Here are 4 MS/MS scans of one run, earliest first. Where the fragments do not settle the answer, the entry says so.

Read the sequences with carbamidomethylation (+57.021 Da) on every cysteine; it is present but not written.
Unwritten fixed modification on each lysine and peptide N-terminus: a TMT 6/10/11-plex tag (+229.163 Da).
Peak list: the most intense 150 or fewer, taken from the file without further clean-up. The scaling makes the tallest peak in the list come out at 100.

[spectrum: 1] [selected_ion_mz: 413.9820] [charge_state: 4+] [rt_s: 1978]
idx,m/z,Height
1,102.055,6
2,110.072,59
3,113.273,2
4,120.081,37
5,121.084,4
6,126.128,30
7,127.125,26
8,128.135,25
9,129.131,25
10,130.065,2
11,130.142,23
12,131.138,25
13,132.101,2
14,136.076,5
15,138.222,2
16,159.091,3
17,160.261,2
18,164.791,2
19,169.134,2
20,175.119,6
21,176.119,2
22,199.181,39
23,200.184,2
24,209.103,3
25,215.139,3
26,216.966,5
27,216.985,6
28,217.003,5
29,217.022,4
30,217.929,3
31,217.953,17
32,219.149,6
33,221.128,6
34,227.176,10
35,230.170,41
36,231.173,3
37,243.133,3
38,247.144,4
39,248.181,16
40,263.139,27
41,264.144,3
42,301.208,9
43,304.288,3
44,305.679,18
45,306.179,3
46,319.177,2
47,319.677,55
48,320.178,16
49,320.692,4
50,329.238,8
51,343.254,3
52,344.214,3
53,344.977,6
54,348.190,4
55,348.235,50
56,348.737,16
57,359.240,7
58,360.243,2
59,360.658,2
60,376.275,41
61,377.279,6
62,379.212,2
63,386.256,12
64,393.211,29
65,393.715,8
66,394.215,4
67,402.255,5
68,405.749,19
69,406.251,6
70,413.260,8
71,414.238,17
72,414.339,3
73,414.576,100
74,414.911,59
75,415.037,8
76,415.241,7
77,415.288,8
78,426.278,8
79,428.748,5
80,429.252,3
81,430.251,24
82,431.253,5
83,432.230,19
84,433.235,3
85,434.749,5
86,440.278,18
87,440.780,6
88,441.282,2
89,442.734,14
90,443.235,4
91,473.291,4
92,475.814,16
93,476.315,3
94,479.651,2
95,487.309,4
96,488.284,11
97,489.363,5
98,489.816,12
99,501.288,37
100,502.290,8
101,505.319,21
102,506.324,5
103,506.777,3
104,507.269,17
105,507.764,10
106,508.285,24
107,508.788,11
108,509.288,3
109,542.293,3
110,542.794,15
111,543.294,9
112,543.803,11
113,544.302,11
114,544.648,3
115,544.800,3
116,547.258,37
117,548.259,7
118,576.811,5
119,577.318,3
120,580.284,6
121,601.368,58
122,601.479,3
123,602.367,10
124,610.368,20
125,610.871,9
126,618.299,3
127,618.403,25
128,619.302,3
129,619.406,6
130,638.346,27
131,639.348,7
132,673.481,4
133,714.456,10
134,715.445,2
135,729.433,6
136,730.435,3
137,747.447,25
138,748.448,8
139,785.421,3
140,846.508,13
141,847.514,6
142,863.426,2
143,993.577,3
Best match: AEAHFVELEK with a sodium ion in place of a proton (+21.982 Da); the site is not settled
Match confidence: 90%
Peak annotations: 376.275 = y1, 505.319 = y2, 618.403 = y3, 434.749 = y5++, 508.285 = y6++, 576.811 = y7++, 301.208 = b1, 430.251 = b2, 501.288 = b3, 638.346 = b4, 319.677 = b4++, 785.421 = b5, 393.211 = b5++, 487.309 = y2-H2O, 402.255 = a2, 473.291 = a3, 209.103 = internal AH, 215.139 = internal LE-CO, 219.149 = internal FV-CO, 243.133 = internal LE, 247.144 = internal FV, 102.055 = E immonium, 110.072 = H immonium, 120.081 = F immonium, 230.170 = tag ion, 126.128 = reporter ion, 127.125 = reporter ion, 128.135 = reporter ion, 129.131 = reporter ion, 130.142 = reporter ion, 131.138 = reporter ion, 121.084 = F immonium 13C, 231.173 = tag ion 13C, 320.178 = b4++ 13C, 377.279 = y1 13C, 393.715 = b5++ 13C, 394.215 = b5++ 13C2, 431.253 = b2 13C, 502.290 = b3 13C, 506.324 = y2 13C, 508.788 = y6++ 13C, 509.288 = y6++ 13C2, 577.318 = y7++ 13C, 619.406 = y3 13C, 639.348 = b4 13C

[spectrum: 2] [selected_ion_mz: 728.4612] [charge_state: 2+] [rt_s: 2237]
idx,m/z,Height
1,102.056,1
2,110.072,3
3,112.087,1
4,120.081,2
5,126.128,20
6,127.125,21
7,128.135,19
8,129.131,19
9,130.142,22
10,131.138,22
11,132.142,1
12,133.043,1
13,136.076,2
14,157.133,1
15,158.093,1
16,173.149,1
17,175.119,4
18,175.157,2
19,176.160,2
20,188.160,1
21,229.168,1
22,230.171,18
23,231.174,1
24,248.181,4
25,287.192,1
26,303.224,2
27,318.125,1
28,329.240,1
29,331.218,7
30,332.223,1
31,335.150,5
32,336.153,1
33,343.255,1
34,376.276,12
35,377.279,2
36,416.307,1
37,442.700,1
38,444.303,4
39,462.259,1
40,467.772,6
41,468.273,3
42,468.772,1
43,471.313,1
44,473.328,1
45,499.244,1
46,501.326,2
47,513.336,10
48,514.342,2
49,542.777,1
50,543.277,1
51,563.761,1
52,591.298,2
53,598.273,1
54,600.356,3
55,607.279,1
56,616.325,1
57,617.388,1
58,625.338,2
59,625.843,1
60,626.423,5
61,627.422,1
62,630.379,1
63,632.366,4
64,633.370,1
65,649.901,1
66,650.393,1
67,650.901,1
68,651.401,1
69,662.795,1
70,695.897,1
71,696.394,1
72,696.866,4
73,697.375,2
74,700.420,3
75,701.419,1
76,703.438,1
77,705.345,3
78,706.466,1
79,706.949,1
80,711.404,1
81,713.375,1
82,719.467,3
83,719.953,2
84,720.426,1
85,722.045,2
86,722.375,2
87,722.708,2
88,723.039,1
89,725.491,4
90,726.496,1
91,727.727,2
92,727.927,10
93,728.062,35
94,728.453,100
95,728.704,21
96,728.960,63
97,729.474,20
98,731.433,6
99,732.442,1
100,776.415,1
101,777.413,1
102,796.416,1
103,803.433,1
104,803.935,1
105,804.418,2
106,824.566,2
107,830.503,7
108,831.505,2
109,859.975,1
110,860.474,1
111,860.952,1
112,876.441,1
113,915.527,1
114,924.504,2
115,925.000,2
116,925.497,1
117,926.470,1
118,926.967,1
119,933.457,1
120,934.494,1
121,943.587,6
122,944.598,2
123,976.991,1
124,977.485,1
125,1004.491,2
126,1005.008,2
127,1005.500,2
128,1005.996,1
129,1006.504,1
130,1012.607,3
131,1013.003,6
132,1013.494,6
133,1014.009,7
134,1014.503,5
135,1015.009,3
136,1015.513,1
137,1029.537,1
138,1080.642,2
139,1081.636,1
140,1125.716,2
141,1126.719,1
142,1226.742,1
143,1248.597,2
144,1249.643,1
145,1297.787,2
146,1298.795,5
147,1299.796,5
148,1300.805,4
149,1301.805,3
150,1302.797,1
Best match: TIGMVVIHK
Match confidence: 99%
Peak annotations: 376.276 = y1, 513.336 = y2, 626.423 = y3, 725.491 = y4, 824.566 = y5, 1012.607 = y7, 1125.716 = y8, 331.218 = b1, 444.303 = b2, 501.326 = b3, 632.366 = b4, 731.433 = b5, 830.503 = b6, 943.587 = b7, 1080.642 = b8, 303.224 = a1, 416.307 = a2, 473.328 = a3, 703.438 = a5, 719.953 = parent-NH3++, 110.072 = H immonium, 230.171 = tag ion, 126.128 = reporter ion, 127.125 = reporter ion, 128.135 = reporter ion, 129.131 = reporter ion, 130.142 = reporter ion, 131.138 = reporter ion, 132.142 = reporter ion 13C, 231.174 = tag ion 13C, 332.223 = b1 13C, 377.279 = y1 13C, 514.342 = y2 13C, 627.422 = y3 13C, 633.370 = b4 13C, 726.496 = y4 13C, 732.442 = b5 13C, 831.505 = b6 13C, 944.598 = b7 13C, 1126.719 = y8 13C

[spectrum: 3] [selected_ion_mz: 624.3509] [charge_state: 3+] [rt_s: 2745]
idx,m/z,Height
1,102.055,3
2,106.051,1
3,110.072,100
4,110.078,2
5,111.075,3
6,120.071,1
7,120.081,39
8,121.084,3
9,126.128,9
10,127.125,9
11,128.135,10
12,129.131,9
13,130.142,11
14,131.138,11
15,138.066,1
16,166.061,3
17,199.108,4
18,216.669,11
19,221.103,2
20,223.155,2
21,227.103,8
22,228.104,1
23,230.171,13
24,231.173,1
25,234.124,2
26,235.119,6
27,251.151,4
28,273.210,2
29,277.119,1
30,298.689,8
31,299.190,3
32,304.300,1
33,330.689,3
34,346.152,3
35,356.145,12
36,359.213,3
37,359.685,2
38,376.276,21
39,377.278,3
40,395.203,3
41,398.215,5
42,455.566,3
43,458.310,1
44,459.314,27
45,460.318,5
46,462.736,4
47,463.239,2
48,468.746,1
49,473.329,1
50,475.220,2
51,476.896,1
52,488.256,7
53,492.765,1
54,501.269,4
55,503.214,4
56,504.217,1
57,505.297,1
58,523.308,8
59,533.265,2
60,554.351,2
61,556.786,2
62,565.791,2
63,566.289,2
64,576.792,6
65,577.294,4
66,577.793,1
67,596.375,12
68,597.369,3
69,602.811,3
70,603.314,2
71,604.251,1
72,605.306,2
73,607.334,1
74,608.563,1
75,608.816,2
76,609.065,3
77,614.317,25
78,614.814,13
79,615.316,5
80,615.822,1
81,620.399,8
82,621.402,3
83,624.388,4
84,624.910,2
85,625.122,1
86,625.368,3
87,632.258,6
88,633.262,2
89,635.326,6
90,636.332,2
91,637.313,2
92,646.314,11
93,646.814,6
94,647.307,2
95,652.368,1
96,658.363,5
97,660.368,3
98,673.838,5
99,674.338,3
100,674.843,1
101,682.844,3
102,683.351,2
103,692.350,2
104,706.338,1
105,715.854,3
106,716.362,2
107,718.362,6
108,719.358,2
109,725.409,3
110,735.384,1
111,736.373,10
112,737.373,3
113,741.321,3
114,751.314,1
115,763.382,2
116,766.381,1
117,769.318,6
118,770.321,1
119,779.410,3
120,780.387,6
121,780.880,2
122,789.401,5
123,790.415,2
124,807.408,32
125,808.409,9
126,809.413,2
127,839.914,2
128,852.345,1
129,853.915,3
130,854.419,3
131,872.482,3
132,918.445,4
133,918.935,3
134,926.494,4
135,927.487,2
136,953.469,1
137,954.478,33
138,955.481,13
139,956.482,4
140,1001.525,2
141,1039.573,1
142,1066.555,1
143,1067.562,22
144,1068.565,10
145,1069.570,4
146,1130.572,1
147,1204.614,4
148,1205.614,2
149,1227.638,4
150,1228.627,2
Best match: EN[+0.9840]ALHELDVPFK
Match confidence: 35%
Peak annotations: 376.276 = y1, 620.399 = y3, 359.213 = b1, 658.363 = b4, 398.215 = b5++, 462.736 = b6++, 576.792 = b8++, 102.055 = E immonium, 110.072 = H immonium, 120.081 = F immonium, 230.171 = tag ion, 126.128 = reporter ion, 127.125 = reporter ion, 128.135 = reporter ion, 129.131 = reporter ion, 130.142 = reporter ion, 131.138 = reporter ion, 111.075 = H immonium 13C, 121.084 = F immonium 13C, 231.173 = tag ion 13C, 377.278 = y1 13C, 463.239 = b6++ 13C, 577.294 = b8++ 13C, 577.793 = b8++ 13C2, 621.402 = y3 13C

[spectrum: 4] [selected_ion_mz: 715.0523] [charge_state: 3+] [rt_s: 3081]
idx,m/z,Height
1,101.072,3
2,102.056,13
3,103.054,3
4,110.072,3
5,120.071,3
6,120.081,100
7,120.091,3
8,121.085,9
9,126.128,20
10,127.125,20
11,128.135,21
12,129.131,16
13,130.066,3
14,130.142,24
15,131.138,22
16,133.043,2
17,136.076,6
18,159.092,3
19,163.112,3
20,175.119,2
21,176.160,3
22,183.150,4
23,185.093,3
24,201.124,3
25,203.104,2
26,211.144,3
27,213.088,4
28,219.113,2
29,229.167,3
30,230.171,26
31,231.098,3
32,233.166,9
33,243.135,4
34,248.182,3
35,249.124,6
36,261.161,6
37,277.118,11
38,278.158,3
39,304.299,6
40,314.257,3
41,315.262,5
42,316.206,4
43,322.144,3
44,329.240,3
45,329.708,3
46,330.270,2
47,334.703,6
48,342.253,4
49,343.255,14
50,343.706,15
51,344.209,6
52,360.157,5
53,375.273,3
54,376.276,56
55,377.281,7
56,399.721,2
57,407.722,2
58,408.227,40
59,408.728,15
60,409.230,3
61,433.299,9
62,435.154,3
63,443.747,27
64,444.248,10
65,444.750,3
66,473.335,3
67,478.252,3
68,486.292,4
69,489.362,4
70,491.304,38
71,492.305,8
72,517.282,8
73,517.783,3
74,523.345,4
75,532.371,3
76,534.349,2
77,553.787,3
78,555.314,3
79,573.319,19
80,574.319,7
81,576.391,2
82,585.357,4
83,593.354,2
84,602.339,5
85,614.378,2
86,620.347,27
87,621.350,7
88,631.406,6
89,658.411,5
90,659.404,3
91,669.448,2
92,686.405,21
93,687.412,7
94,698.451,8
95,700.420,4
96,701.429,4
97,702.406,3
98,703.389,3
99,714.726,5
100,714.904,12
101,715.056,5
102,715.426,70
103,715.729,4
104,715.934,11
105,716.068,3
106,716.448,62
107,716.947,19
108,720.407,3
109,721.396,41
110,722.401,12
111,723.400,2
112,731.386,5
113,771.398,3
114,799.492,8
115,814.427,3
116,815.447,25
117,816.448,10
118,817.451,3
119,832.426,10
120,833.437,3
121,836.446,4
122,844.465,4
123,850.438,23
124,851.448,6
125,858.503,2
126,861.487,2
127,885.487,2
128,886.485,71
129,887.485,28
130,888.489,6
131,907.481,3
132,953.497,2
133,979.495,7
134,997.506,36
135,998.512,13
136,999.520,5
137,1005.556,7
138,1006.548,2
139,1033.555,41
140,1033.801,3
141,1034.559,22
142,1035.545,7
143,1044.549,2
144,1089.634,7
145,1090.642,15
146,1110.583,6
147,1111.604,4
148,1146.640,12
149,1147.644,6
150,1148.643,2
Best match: AANSLEAFIFETQ[+0.9840]DK
Match confidence: 99%
Peak annotations: 376.276 = y1, 491.304 = y2, 620.347 = y3, 721.396 = y4, 850.438 = y5, 997.506 = y6, 1110.583 = y7, 486.292 = b3, 573.319 = b4, 686.405 = b5, 815.447 = b6, 886.485 = b7, 1033.555 = b8, 1146.640 = b9, 602.339 = y3-H2O, 703.389 = y4-H2O, 832.426 = y5-H2O, 979.495 = y6-H2O, 555.314 = b4-H2O, 658.411 = a5, 1005.556 = a8, 715.056 = parent+++, 201.124 = internal SL, 203.104 = internal ET-CO, 213.088 = internal ET-H2O, 219.113 = internal AF, 231.098 = internal ET, 233.166 = internal FI-CO, 243.135 = internal LE, 249.124 = internal FE-CO, 261.161 = internal FI, 277.118 = internal FE, 408.227 = internal FIF, 102.056 = E immonium, 120.081 = F immonium, 230.171 = tag ion, 126.128 = reporter ion, 127.125 = reporter ion, 128.135 = reporter ion, 129.131 = reporter ion, 130.142 = reporter ion, 131.138 = reporter ion, 121.085 = F immonium 13C, 377.281 = y1 13C, 409.230 = internal FIF 13C, 492.305 = y2 13C, 574.319 = b4 13C, 621.350 = y3 13C, 687.412 = b5 13C, 722.401 = y4 13C, 723.400 = y4 13C2, 816.448 = b6 13C, 817.451 = b6 13C2, 851.448 = y5 13C, 887.485 = b7 13C, 888.489 = b7 13C2, 998.512 = y6 13C, 999.520 = y6 13C2, 1034.559 = b8 13C, 1147.644 = b9 13C, 1148.643 = b9 13C2

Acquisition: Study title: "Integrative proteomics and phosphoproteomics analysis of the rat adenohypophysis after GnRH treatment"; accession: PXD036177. The analysed material came from Rattus norvegicus. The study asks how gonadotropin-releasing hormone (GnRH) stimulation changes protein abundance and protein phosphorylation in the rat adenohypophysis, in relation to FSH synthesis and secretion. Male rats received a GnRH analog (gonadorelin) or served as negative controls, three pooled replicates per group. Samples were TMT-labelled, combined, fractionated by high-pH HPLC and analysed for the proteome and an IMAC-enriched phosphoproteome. Sample conditions: material: adenohypophysis; multiplexed conditions: negative control and GnRH (gonadorelin) treated. The enzyme used for digestion was trypsin. Tandem mass spectra were obtained on Q Exactive HF by means of HCD fragmentation.